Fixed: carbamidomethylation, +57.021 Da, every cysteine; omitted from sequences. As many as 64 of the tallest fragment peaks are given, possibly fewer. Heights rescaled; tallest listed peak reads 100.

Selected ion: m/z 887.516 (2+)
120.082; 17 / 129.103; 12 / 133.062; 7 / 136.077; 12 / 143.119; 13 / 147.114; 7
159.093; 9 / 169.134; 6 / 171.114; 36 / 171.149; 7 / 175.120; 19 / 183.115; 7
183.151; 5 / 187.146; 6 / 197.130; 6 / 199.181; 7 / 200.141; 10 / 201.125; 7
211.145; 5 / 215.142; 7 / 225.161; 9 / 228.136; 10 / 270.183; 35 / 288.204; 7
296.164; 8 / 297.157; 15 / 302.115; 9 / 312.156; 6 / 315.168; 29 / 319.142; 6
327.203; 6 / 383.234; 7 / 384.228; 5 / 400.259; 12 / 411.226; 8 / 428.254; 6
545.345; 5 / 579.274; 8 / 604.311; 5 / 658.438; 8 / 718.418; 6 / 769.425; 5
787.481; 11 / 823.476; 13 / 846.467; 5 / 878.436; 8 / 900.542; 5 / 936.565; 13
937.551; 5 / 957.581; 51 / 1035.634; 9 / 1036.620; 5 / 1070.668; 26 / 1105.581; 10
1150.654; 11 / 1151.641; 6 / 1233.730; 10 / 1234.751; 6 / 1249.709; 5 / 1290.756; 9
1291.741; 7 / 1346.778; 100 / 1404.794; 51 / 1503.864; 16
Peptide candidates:
* ISNIPVDVIFTSSLIR: high, 99%
Monoisotopic mass: 1773.0036 Da; Intensity explained: 35%; Measured neutral mass: 1773.017 Da; Order taken from the database: I1-S2, F10-L14
Peak labels:
120.082	imm F
175.120	y1
183.115	b2-H2O
201.125	b2
288.204	y2
297.157	b3-H2O
312.156	internal PVD
315.168	b3
400.259	a4
411.226	b4-NH3
428.254	b4
823.476	y7
936.565	y8
1035.634	y9
1150.654	y10
1249.709	y11
1346.778	y12

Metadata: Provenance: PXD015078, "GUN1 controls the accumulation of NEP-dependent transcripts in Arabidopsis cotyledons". The sample under study is from Arabidopsis thaliana. Conditions of this sample: strain: Col-0; genotype: wild type; material: seedlings (cotyledons); treatment: lincomycin; time: 6 days after sowing; extract: soluble protein fraction. Proteolytic enzyme: trypsin. MS used: Q Exactive.